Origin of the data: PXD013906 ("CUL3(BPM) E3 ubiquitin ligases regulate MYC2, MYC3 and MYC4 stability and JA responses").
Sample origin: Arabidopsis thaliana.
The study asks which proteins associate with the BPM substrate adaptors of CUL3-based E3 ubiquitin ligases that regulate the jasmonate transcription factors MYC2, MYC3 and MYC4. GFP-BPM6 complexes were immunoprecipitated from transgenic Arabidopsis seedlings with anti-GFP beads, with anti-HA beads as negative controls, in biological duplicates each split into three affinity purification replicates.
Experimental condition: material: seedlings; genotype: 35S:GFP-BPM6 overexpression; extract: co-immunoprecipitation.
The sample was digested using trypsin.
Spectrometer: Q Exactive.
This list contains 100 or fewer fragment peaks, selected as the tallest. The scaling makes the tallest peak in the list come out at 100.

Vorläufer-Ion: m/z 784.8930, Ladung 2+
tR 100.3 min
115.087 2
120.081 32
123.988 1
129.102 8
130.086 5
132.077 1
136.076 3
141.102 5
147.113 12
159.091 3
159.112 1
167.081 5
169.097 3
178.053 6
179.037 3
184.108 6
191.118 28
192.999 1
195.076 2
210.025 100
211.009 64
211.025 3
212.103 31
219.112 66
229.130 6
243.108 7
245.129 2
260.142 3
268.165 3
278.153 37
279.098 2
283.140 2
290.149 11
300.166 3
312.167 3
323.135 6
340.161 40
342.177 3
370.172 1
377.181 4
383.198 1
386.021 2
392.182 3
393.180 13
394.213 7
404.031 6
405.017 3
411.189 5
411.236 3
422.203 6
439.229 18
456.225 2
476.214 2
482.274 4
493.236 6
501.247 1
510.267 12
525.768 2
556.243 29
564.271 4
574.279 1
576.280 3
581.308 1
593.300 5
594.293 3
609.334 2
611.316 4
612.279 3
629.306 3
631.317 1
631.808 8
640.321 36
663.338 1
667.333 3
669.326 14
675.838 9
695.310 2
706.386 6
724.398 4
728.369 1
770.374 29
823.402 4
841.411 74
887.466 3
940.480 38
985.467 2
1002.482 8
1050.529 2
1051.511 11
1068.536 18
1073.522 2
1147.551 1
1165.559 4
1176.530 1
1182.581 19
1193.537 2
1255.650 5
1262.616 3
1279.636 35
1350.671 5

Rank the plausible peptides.
FAAPNQVATIYDMK 0.99

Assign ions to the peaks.
* 841.411 = y7
* 219.112 = b2
* 340.161 = int(PNQ)
* 940.480 = y8
* 278.153 = y2
* 640.321 = y11^2
* 1279.636 = y11
* 120.081 = F immonium
* 212.103 = int(PN)
* 770.374 = y6
* 556.243 = y4
* 191.118 = a2
* 1182.581 = y10
* 1068.536 = y9
* 439.229 = int(PNQV)
* 669.326 = y5
* 393.180 = y3
* 147.113 = y1
* 510.267 = int(PNQVA)
* 290.149 = b3
* 1051.511 = y9-NH3
* 675.838 = y12^2
* 631.808 = y11-NH3^2
* 129.102 = y1-H2O
* 243.108 = int(NQ)
* 184.108 = int(PN-CO)
* 141.102 = int(AP-CO)
* 1350.671 = y12
* 130.086 = y1-NH3
* 611.316 = int(PNQVAT)
* 823.402 = y7-H2O
* 1165.559 = y10-NH3
* 392.182 = int(IYD)
* 612.279 = b6-NH3
* 342.177 = int(NQV)
* 1262.616 = y11-NH3
* 629.306 = b6
* 136.076 = Y immonium
* 260.142 = y2-H2O
* 169.097 = int(AP)
* 1050.529 = y9-H2O
* 283.140 = int(APN)
* 525.768 = y9-H2O^2
* 279.098 = int(YD)
* 501.247 = b5
* 631.317 = y11-H2O^2
* 728.369 = b7

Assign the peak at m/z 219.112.
The signal at m/z 219.112 is annotated b2: the first 2 residues (FA), charge 1+.

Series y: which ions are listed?
y1, y2, y3, y4, y5, y6, y7, y8, y9, y10, y11 and y12.